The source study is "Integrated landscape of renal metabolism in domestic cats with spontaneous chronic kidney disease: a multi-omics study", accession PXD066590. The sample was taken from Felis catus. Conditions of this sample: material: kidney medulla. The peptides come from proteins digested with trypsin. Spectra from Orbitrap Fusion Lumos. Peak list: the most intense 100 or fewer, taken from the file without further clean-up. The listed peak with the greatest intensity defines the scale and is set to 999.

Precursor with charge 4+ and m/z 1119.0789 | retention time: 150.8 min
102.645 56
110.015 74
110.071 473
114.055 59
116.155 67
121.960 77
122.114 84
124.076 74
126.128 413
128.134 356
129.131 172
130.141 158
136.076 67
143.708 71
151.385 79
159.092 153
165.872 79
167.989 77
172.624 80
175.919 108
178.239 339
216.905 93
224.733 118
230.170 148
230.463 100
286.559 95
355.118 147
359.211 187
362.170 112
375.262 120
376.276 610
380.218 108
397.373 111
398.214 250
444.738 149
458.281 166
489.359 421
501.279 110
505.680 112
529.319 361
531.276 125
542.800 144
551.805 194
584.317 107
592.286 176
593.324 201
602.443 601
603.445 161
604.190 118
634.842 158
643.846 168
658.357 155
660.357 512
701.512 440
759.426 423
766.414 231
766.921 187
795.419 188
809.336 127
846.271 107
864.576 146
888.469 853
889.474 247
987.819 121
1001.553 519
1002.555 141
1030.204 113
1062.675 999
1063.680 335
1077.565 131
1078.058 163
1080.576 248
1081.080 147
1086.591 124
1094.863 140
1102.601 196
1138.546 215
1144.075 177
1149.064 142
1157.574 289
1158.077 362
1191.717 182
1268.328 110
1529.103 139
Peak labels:
y7: 1062.675
b6: 888.469
y1: 376.276
y3: 602.443
b7: 1001.553
b4: 660.357
immonium H: 110.071
y4: 701.512
b5: 759.426
y2: 489.359
reporter ion: 126.128
b18^2+i: 1158.077
b3: 529.319
reporter ion: 128.134
y7+i: 1063.680
b18^2: 1157.574
y16^2: 1080.576
b6+i: 889.474
b8: 1102.601
b1: 359.211
y8: 1191.717
internal-PPPYH: 592.286
reporter ion: 129.131
b2: 458.281
b17^2+i: 1078.058
y3+i: 603.445
reporter ion: 130.141
immonium W: 159.092
tag ion: 230.170
y16^2+i: 1081.080
internal-HGC[+57.0215]: 355.118
y5: 864.576
b18-17^2: 1149.064
b7+i: 1002.555
b26^3: 1094.863
b17^2: 1077.565
internal-PTY: 362.170
immonium Y: 136.076
Ranking:
1. [+229.1629]-EVAMVELTTTNLEWLHGC[+57.0215]PPPYHTFEEPTYVLLK[+229.1629], secure
Mods: a TMT 6/10/11-plex tag on the N-terminus, carbamidomethylation on C18 and a TMT 6/10/11-plex tag on K34
Calculated mass: 4472.2842 Da
Mass error: +0.5 ppm
Intensity explained: 66%
Cleavages seen: 17 of 33
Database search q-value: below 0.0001
Precursor neutral mass: 4472.286 Da
Residues the ladder does not order: T9-G17, P19-E26, P28-T29